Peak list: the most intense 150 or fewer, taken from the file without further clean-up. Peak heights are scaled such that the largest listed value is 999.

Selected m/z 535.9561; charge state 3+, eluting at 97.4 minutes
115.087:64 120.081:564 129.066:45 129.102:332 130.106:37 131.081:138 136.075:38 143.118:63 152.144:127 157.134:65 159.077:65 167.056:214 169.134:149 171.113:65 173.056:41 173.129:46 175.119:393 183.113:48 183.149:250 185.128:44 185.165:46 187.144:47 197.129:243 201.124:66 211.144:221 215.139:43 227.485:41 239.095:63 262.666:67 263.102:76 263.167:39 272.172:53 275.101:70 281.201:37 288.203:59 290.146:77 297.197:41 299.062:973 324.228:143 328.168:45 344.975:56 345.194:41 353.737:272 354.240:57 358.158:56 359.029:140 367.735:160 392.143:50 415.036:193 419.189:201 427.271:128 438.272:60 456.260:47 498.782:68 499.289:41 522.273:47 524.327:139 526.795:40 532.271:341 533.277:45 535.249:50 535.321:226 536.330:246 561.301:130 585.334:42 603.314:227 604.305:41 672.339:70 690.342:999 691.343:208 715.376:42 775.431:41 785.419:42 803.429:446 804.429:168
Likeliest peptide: KAVFDELISALEDR
P(correct): 0.99
Other possibilities: none close
Precursor mass error: +3.4 ppm | Matched intensity: 40% | Bonds covered: 8 of 13 | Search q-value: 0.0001 | Protein match: Uncharacterized protein (MXAN_0263, Q1DFM9) | Precursor neutral mass: 1604.846 Da | Residues the ladder does not order: K1-D5, I8-S9
Labelled peaks: 690.34 -> b6+ | 120.08 -> imm(F) | 803.43 -> b7+ | 175.12 -> y1+ | 532.27 -> y4+ | 603.31 -> y5+ | 691.34 -> b6+ isotope | 419.19 -> y3+ | 804.43 -> b7+ isotope | 561.30 -> b5+ | 290.15 -> y2+ | 672.34 -> b6-H2O+ | 358.16 -> int DEL | 392.14 -> int FDE | 183.11 -> b2-NH3+ | 533.28 -> y4+ isotope | 785.42 -> b7-H2O+ | 585.33 -> b11-H2O++ | 775.43 -> a7+ | 281.20 -> b3-H2O+

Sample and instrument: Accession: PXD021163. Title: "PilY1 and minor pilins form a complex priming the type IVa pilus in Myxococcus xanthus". The specimen is from Myxococcus xanthus DK 1622. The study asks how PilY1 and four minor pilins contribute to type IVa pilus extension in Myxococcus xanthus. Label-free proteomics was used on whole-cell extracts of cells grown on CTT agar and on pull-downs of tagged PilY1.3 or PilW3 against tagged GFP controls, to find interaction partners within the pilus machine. Sample details: strain: DK1622 derivative. The peptides result from digestion with trypsin. Measurements were performed with Q Exactive as the instrument.